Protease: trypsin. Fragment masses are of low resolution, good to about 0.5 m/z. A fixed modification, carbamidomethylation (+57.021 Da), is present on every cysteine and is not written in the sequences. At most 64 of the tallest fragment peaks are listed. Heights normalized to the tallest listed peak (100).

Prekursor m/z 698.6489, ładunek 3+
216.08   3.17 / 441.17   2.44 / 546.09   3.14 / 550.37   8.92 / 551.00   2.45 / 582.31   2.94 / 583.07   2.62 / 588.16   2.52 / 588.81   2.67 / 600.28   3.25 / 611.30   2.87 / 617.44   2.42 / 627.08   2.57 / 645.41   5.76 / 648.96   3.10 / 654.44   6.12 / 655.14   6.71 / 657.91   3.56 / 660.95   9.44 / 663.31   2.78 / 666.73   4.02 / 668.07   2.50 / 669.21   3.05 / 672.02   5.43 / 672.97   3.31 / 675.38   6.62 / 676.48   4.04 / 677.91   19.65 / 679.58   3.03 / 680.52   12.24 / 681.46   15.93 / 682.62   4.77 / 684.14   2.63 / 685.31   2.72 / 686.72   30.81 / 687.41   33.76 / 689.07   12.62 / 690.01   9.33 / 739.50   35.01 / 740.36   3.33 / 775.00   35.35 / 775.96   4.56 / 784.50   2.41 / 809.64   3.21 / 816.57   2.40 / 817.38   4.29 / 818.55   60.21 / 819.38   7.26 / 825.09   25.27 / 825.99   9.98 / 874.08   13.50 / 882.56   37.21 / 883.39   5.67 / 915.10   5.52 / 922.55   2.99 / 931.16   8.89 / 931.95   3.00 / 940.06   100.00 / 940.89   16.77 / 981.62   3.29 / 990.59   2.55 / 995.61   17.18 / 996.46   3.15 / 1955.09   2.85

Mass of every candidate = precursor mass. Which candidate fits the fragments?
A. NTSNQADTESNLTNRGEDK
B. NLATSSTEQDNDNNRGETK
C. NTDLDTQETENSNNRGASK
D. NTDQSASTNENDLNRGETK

Answer: D
b and y ions matched in the spectrum: 7 for A, 5 for B, 7 for C and 12 for D.

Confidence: very strong
Fragment matches: 216.08 (b2), 441.17 (b4-H2O), 588.16 (y10(2+)), 600.28 (b6-NH3), 617.44 (b6), 627.08 (y17(3+)), 645.41 (y11(2+)), 660.95 (y18(3+)), 686.72 (b13-H2O(2+) or y12-H2O(2+)), 739.50 (y13(2+)), 775.00 (y14(2+)), 817.38 (y7), 818.55 (y15(2+)), 882.56 (y16(2+)), 915.10 (b17-H2O(2+)), 931.16 (y17-H2O(2+)), 940.06 (y17(2+)), 981.62 (y18-H2O(2+)), 990.59 (y18(2+))